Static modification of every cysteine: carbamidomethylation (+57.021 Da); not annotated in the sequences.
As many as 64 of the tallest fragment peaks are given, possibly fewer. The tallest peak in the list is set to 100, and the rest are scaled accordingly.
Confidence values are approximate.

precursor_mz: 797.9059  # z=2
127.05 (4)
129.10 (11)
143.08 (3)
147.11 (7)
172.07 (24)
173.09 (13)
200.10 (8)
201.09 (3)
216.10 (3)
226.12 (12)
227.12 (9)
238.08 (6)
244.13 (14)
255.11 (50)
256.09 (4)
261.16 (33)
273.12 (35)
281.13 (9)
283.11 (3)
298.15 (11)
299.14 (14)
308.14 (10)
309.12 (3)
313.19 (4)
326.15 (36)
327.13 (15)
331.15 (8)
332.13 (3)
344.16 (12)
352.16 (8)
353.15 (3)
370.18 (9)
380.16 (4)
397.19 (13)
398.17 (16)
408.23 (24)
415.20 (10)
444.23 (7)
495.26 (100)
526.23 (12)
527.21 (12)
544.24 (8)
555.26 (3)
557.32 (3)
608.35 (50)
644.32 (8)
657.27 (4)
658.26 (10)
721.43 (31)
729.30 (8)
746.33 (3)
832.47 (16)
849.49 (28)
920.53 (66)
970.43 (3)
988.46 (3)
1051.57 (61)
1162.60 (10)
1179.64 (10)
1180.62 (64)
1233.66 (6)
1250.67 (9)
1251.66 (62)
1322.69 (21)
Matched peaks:
y1-H2O: 129.10
internal AA: 143.08
y1: 147.11
b2: 172.07
internal TA: 173.09
internal AQ: 200.10
internal AQ(+0.98): 201.09
internal NT: 216.10
y2-NH3: 244.13
b3-H2O: 255.11
b3-NH3: 256.09
y2: 261.16
b3: 273.12
internal AQI: 313.19
b4-H2O: 326.15
b4-NH3: 327.13
internal MAQ: 331.15
internal AQ(+0.98)M: 332.13
b4: 344.16
b5-H2O: 397.19
b5-NH3: 398.17
y3: 408.23
b5: 415.20
internal MAQI: 444.23
y4: 495.26
b6-H2O: 526.23
b6-NH3: 527.21
b6: 544.24
y5: 608.35
b7-H2O: 657.27
b7-NH3: 658.26
y6: 721.43
b8-NH3: 729.30
b8: 746.33
y7-NH3: 832.47
y7: 849.49
y8: 920.53
b10-NH3: 970.43
y9: 1051.57
y10-H2O: 1162.60
y10: 1180.62
y11: 1251.66
y12: 1322.69
Peptide: GNTAAQ(+0.98)MAQILSFNK - near certain
Chemical formula: C68H111N19O23S | Calculated mass: 1593.7821 Da | Error: +9.5 ppm | Share of listed intensity explained: 86% | Cleavages seen: 13 of 14 | Source protein: Serpin B6 (SERPINB6, P35237) | Measured neutral mass: 1593.797 Da | Order taken from the database: G1-N2

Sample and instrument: Species: Homo sapiens. Peptides were generated by digestion with trypsin. Spectra were acquired by HCD fragmentation.